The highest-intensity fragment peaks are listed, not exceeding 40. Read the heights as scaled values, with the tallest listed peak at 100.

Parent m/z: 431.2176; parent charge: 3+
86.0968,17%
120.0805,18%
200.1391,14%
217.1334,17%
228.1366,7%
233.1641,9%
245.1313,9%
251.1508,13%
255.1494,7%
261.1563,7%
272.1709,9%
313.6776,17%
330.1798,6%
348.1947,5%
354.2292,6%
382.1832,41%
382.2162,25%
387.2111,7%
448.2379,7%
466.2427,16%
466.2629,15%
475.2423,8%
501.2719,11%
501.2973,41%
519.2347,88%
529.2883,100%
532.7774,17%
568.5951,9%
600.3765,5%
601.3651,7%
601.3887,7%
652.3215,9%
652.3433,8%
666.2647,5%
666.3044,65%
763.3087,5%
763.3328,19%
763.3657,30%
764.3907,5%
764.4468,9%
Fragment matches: 272.1709: y2+, 519.2347: y4+, 666.3044: y5+, 763.3657: y6+, 382.1832: y6++, 382.2162: b4+, 529.2883: b5+, 313.6776: b6++, 387.2111: b7++, 255.1494: y2-NH3+, 501.2973: a5+, 217.1334: internal-FP-CO, 245.1313: internal-FP, 120.0805: imm F
Peptide: GRPAFPFSC(cam)PR [99%]
Formula: C58H86N18O14S
Precursor mass error: +1.4 ppm
Bonds covered: 5 of 10
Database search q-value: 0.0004
Source protein: Frizzled-7 (FZD7, O75084)
Location: 202-212
Precursor neutral mass: 1290.631 Da
Residues the ladder does not order: G1-A4, S8-C9, P10-R11

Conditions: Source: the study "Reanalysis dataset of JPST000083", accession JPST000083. Origin (species): Homo sapiens. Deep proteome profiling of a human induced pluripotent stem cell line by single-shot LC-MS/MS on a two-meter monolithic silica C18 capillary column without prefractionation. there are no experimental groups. iPSC protein digest analysed without prefractionation on a two-meter monolithic silica C18 capillary column coupled to a TripleTOF 5600; data searched with ProteinPilot, X!Tandem and Comet against UniProt/Swiss-Prot human. Sample details: strain: 414C2 induced pluripotent stem cell line; material: cells. Proteins were cut into peptides with trypsin. The spectra were recorded on TripleTOF 5600.